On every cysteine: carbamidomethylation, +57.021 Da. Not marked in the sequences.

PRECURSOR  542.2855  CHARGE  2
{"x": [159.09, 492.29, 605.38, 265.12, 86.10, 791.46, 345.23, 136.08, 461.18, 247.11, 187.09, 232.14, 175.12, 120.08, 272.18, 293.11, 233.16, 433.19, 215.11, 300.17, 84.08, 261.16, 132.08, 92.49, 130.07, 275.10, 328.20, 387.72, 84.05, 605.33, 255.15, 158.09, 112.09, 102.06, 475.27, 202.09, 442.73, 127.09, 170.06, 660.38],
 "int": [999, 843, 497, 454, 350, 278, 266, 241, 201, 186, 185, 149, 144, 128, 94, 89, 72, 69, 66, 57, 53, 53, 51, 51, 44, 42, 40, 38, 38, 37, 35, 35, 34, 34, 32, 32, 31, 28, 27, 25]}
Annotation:
| m/z | ion |
|---|---|
| 175.12 | y1+ |
| 232.14 | y2+ |
| 345.23 | y3+ |
| 492.29 | y4+ |
| 605.38 | y5+ |
| 791.46 | y6+ |
| 293.11 | b2+ |
| 158.09 | y1-NH3+ |
| 215.11 | y2-NH3+ |
| 328.20 | y3-NH3+ |
| 475.27 | y4-NH3+ |
| 387.72 | y6-NH3++ |
| 275.10 | b2-H2O+ |
| 461.18 | b3-H2O+ |
| 102.06 | a1+ |
| 265.12 | a2+ |
| 233.16 | int(LF-CO) |
| 261.16 | int(LF) |
| 272.18 | int(WL-CO) |
| 300.17 | int(WL) |
| 84.05 | Imm-E-H2O |
| 86.10 | Imm-L/I |
| 112.09 | Imm-R-NH3 |
| 120.08 | Imm-F |
| 136.08 | Imm-Y |
| 159.09 | Imm-W |
Possible identities: {"EYWLFLGR": 0.99}
Elemental formula: C54H74N12O12
Calculated mass: 1082.5549 Da
Error: +1.4 ppm
Backbone bonds with an ion: 6 of 7
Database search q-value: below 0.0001
Neutral mass: 1082.556 Da
Stretches of unproven order: E1-Y2

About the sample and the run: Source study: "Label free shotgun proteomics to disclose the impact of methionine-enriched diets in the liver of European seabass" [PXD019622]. The sample comes from Dicentrarchus labrax. Experimental condition: material: liver; time: 85 days of feeding. Protease for the digest: trypsin. Instrument of acquisition: Q Exactive.